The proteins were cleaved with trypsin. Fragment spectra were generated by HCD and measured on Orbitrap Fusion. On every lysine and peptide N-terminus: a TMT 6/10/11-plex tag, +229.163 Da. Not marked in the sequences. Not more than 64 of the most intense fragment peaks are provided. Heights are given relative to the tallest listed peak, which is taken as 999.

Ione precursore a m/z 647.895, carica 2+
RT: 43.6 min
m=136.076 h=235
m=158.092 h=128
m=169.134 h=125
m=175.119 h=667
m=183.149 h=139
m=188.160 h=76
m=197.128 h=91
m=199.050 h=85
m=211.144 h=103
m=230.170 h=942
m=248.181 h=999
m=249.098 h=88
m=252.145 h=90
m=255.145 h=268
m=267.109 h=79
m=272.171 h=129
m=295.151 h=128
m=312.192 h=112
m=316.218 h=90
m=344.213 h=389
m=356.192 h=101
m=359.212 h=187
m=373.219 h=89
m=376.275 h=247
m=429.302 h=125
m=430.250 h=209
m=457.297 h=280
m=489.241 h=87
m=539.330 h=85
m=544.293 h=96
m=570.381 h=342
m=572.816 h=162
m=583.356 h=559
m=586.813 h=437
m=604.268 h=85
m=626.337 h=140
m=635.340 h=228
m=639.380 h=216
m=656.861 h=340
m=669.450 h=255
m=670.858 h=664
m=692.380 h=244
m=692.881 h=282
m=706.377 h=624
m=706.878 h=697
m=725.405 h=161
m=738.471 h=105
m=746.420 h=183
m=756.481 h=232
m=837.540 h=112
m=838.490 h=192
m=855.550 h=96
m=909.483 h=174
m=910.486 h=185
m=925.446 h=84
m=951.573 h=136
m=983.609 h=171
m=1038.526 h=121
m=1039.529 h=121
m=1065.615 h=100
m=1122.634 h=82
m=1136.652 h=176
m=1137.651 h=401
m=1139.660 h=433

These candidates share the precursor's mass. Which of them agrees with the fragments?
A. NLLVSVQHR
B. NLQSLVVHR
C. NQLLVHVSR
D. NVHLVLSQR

Select A (NLLVSVQHR).

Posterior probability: 0.99
Assigned peaks: 158.092: y(1)-NH3, 175.119: y(1), 230.170: whole tag, 295.151: y(2)-NH3, 316.218: a(1), 344.213: b(1), 429.302: a(2), 457.297: b(2), 570.381: b(3), 626.337: y(5), 639.380: parent-NH3++, 669.450: b(4), 725.405: y(6), 738.471: b(5)-H2O, 756.481: b(5), 837.540: b(6)-H2O, 838.490: y(7), 855.550: b(6), 951.573: y(8), 983.609: b(7)